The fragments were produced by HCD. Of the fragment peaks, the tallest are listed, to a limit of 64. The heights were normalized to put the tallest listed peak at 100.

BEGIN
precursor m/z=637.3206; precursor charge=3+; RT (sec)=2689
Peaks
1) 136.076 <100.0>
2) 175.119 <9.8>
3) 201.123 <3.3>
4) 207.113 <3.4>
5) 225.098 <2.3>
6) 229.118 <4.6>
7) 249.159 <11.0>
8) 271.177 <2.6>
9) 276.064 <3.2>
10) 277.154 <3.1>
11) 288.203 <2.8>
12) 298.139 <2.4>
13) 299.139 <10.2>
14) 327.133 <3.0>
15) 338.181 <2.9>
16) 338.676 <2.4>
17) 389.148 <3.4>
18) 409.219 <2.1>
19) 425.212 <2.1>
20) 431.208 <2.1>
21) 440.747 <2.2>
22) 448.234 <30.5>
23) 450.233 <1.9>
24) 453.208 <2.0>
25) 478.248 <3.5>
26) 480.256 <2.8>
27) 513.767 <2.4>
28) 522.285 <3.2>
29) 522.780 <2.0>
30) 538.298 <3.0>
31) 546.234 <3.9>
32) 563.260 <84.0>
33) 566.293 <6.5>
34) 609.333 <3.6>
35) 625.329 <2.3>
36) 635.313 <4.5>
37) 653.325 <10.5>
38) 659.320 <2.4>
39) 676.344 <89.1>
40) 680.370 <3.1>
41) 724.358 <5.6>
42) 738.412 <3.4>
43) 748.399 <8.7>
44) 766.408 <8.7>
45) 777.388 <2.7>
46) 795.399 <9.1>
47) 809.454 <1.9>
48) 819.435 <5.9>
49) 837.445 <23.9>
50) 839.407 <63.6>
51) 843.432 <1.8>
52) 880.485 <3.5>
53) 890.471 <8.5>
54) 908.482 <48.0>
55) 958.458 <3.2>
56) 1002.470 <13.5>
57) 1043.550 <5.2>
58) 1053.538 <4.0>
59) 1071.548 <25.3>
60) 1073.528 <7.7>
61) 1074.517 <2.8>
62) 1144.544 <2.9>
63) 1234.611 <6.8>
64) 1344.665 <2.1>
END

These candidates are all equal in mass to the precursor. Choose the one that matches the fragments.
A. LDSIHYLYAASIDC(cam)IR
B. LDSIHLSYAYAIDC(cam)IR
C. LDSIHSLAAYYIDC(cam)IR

Pick C, LDSIHSLAAYYIDC(cam)IR.

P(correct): 0.98
What each peak is: {"175.119": "y1", "288.203": "y2", "448.234": "y3", "563.260": "y4", "676.344": "y5", "338.676": "y5^2", "839.407": "y6", "1002.470": "y7", "1144.544": "y9", "1344.665": "y11", "229.118": "b2", "566.293": "b5", "653.325": "b6", "766.408": "b7", "837.445": "b8", "908.482": "b9", "1071.548": "b10", "1234.611": "b11", "271.177": "y2-17", "431.208": "y3-17", "546.234": "y4-17", "659.320": "y5-17", "298.139": "b3-18", "635.313": "b6-18", "748.399": "b7-18", "819.435": "b8-18", "890.471": "b9-18", "1053.538": "b10-18", "201.123": "a2", "538.298": "a5", "625.329": "a6", "738.412": "a7", "809.454": "a8", "880.485": "a9", "1043.550": "a10", "225.098": "internal HS", "249.159": "internal YI-28", "276.064": "internal DC(cam)", "277.154": "internal YI", "299.139": "internal YY-28", "327.133": "internal YY", "338.181": "internal SIH", "389.148": "internal IDC(cam)", "409.219": "internal HSLA", "425.212": "internal SIHS", "453.208": "internal DSIH", "136.076": "imm. Y"}